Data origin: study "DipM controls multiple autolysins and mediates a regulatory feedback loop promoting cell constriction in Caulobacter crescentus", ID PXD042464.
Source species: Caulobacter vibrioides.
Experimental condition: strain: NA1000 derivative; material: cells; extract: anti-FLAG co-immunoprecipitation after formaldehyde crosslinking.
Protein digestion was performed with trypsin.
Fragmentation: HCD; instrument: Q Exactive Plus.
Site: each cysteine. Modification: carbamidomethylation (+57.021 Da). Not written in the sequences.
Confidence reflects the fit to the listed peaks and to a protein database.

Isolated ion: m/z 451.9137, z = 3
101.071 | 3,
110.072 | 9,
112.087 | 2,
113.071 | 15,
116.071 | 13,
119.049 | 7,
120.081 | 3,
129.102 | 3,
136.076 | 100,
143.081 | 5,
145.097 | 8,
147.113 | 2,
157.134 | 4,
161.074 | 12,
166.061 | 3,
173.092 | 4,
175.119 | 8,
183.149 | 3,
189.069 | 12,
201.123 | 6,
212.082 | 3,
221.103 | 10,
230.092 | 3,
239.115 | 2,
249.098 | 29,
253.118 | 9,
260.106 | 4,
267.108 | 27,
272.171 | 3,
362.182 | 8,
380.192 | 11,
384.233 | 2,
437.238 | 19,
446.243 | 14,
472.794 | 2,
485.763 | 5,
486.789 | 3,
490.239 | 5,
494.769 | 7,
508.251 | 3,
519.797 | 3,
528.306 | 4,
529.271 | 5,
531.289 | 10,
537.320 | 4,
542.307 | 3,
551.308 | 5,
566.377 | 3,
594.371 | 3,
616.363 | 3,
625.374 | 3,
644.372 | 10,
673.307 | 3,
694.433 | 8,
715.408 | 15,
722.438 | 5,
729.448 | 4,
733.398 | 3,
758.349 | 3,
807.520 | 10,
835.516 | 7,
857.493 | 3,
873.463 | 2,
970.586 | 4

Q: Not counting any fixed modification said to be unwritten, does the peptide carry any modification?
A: None to report.

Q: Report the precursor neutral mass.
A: The calculation (m/z − 1.00728) × 3 returns 1352.719 Da.

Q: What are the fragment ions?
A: immonium Y 136.076; b(2)-H2O 249.098; b(2) 267.108; b(7)-H2O 2+ 437.238; b(7) 2+ 446.243; b(3) 380.192; immonium H 110.072; y(2) 253.118; b(3)-H2O 362.182; b(8) 2+ 494.769; b(9) 2+ 551.308; b(8)-H2O 2+ 485.763; b(4)-H2O 490.239; immonium Q 101.071; b(9)-H2O 2+ 542.307; b(4) 508.251; y(6) 733.398; immonium R-NH3 112.087; internal LNR 384.233; a(2) 239.115; b(7)-H2O 873.463

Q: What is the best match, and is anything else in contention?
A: EHLQLNRPIYA
How sure: almost certain, 99%

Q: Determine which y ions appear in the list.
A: y2 and y6.

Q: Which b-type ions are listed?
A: b2, b3, b4, b7, b8 and b9.

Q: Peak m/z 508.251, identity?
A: The m/z 508.251 peak is b(4), meaning the first 4 residues (EHLQ), charge 1+.